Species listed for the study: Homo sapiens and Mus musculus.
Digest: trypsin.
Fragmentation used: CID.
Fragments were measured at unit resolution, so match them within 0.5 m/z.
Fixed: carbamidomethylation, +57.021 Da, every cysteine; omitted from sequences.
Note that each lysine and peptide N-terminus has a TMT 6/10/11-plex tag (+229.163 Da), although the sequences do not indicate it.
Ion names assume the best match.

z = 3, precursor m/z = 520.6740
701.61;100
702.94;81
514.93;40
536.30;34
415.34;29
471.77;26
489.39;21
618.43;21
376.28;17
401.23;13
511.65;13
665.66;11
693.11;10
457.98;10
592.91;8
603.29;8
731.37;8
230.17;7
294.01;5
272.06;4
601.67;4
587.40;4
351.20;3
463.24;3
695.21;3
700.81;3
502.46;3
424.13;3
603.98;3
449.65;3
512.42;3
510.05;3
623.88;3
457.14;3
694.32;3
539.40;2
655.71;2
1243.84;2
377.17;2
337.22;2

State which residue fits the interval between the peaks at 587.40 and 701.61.
The gap is 114.21, which matches asparagine (N), residue mass 114.04.

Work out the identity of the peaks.
701.61 b_2, 514.93 parent-H2O+++, 536.30 b_5++, 415.34 b_3++, 471.77 b_4++, 489.39 y_2, 618.43 y_3, 376.28 y_1, 592.91 b_6++, 731.37 y_4, 587.40 b_1, 351.20 b_2++, 377.17 y_1 isotope

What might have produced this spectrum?
KNQIEIK, strong

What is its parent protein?
TGF-beta-activated kinase 1 and MAP3K7-binding protein 2 (TAB2, Q9NYJ8, Homo sapiens), residues 323 to 329; number of other genes with the same peptide: 1.